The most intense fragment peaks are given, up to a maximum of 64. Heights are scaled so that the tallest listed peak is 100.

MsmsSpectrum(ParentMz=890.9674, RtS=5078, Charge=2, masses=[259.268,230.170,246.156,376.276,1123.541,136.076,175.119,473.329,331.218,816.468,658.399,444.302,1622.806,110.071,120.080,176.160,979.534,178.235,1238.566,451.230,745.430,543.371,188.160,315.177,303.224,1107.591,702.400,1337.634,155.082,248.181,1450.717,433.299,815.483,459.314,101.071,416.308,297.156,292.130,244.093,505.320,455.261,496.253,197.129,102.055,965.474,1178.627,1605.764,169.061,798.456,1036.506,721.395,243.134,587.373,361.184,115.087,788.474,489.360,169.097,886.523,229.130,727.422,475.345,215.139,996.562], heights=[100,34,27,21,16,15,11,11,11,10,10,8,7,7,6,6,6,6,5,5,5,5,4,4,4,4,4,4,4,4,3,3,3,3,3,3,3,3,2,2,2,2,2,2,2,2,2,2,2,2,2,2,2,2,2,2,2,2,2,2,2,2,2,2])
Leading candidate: (tmt)-TLVDSAYQAIEDAR, secure
Molecular formula: C74[13C]4H126N19[15N]O27
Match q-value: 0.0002
From protein: Uncharacterized protein YpzA (ypzA, O32007)
Position in protein: 40-53
Taxon: Bacillus subtilis
Order taken from the database: I10-E11
Marked peaks: {"y1": 175.119, "y2": 246.156, "y3": 361.184, "y8": 965.474, "y9": 1036.506, "y10": 1123.541, "y11": 1238.566, "y12": 1337.634, "y13": 1450.717, "b1": 331.218, "b2": 444.302, "b3": 543.371, "b4": 658.399, "b5": 745.430, "b6": 816.468, "b7": 979.534, "b8": 1107.591, "b9": 1178.627, "y2-NH3": 229.130, "b5-H2O": 727.422, "b6-H2O": 798.456, "a1": 303.224, "a2": 416.308, "a6": 788.474, "Imm-Q": 101.071, "Imm-E": 102.055, "Imm-Y": 136.076, "intact tag": 230.170}

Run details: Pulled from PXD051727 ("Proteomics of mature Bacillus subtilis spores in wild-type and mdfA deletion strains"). In terms of species, the sample is from Bacillus subtilis PY79. Sample conditions: strain: PY79; material: mature spores; extract: high pH reversed-phase peptide fraction; fraction: 2. Digestion was done with trypsin. Instrument for these spectra: Orbitrap Fusion.